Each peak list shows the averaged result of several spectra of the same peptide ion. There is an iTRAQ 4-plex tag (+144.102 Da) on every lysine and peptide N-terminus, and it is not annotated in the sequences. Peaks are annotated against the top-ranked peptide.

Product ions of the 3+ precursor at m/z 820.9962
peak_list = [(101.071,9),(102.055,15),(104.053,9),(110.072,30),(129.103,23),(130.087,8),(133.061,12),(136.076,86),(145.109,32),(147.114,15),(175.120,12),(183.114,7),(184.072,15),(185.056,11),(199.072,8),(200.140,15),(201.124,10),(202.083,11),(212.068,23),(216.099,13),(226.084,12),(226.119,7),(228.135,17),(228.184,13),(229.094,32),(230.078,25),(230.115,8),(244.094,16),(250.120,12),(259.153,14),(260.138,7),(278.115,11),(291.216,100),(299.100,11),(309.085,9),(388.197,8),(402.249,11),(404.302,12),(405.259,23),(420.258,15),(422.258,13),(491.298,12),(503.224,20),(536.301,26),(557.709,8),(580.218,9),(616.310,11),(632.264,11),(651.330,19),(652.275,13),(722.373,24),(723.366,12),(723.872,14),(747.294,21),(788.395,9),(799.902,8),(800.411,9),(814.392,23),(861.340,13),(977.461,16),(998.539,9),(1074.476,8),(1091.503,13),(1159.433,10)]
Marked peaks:
mz,ion
102.055,imm(E)
104.053,imm(M)
136.076,imm(Y)
145.109,tag ion
259.153,b1
260.138,y3-NH3++
291.216,y1
388.197,b2
422.258,y2
503.224,b3
536.301,y3
632.264,b4
651.330,y4
747.294,b5
814.392,y5
861.340,b6
977.461,y6
1074.476,y7-NH3
1091.503,y7
1159.433,b9-H3PO4
Call: NEDEDNS(ph)DNINYYDNMK
Certainty: 99%
Also possible: none
Modifications: phosphorylation on S7; Chemical formula: C92[13C]6H146N25[15N]2O43PS; Residues whose order the peaks leave open: S7-I10

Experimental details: Biological source: Plasmodium falciparum. Fragmentation mode: HCD.